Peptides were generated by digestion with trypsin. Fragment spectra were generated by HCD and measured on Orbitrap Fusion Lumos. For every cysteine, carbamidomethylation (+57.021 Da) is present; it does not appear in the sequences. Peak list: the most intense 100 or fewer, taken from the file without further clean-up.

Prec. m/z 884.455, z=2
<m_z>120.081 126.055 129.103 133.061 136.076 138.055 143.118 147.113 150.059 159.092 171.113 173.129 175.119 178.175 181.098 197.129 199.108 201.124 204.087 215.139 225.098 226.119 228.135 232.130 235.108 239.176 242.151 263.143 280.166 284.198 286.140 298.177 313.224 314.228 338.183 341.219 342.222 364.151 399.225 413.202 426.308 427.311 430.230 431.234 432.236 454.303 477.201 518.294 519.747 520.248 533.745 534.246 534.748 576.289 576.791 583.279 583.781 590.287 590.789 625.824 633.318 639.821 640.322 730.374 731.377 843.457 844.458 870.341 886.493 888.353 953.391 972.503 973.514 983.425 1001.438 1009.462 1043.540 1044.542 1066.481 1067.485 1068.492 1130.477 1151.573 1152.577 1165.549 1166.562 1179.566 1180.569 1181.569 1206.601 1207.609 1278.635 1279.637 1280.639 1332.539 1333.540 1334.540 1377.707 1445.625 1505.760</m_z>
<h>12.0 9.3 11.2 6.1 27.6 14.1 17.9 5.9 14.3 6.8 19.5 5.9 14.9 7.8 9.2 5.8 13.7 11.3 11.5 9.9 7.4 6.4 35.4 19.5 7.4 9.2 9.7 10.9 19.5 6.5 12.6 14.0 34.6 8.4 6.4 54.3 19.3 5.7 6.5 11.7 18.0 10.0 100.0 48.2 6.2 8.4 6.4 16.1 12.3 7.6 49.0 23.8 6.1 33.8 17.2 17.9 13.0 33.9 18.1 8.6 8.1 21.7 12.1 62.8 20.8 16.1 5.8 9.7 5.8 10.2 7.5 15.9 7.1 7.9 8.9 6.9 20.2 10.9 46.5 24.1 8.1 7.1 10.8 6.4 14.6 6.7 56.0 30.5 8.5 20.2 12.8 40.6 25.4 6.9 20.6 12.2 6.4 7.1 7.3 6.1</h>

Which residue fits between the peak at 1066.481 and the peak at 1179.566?
The residue mass of leucine or isoleucine (L/I) is 113.084, which matches the gap of 113.085.

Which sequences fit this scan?
LPETGTHDSAGLVVAGLM
Est. probability: 0.99

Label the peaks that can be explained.
150.06: y1 | 228.14: int. VAG | 242.15: int. AGL | 263.14: y2 | 341.22: int. AGLV | 342.22: int. AGLV 13C | 533.75: b11^2 | 534.25: b11^2 13C | 534.75: b11^2 13C2 | 590.29: b12^2 | 590.79: b12^2 13C | 639.82: b13^2 | 640.32: b13^2 13C | 1009.46: b10 | 1066.48: b11 | 1067.49: b11 13C | 1068.49: b11 13C2 | 1151.57: a12 | 1152.58: a12 13C | 1179.57: b12 | 1180.57: b12 13C | 1181.57: b12 13C2 | 1278.64: b13 | 1279.64: b13 13C | 1280.64: b13 13C2 | 1377.71: b14 | 1505.76: b16

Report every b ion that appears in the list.
b10, b11, b12, b13, b14 and b16.

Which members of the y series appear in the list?
y1 and y2.

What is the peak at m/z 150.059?
The peak at m/z 150.059 comes from y1, that is, the last residue (M), charge 1+.